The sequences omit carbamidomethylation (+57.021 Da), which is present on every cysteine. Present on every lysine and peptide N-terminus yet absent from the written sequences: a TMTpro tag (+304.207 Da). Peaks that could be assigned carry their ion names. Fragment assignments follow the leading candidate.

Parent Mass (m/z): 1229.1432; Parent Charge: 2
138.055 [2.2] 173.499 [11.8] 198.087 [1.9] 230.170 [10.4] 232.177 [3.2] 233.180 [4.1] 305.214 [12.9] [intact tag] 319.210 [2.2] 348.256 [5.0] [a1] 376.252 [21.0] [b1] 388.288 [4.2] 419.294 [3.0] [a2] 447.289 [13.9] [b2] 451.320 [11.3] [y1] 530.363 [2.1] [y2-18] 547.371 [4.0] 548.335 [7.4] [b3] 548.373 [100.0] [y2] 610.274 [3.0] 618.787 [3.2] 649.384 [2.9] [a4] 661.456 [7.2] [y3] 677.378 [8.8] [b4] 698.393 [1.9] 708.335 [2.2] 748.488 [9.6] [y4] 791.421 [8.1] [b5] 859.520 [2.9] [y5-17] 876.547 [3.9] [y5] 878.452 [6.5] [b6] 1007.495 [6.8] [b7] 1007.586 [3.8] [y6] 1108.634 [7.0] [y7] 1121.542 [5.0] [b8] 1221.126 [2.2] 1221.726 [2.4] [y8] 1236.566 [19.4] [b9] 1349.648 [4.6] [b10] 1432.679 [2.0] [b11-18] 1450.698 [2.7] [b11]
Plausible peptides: {"AATENSENDITMQSLPK": "99%"}
Modified residues: only the fixed ones | Molecular formula: C91[13C]14H175N23[15N]4O37S | Monoisotopic mass: 2456.2714 Da | Precursor mass error: +0.2 ppm | Cleavages seen: 16 of 16 | Protein match: Transcriptional regulator ATRX (Atrx, A0A8I6GFB1) | Taxon: Rattus norvegicus | Precursor neutral mass: 2456.272 Da | Order not fixed by the main ion series: none

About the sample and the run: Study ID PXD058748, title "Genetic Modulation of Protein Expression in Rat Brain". Organism of origin: Rattus norvegicus. Recorded for this sample: material: whole brain. Digested with trypsin. The spectra come from Orbitrap Fusion, and fragmentation was by HCD.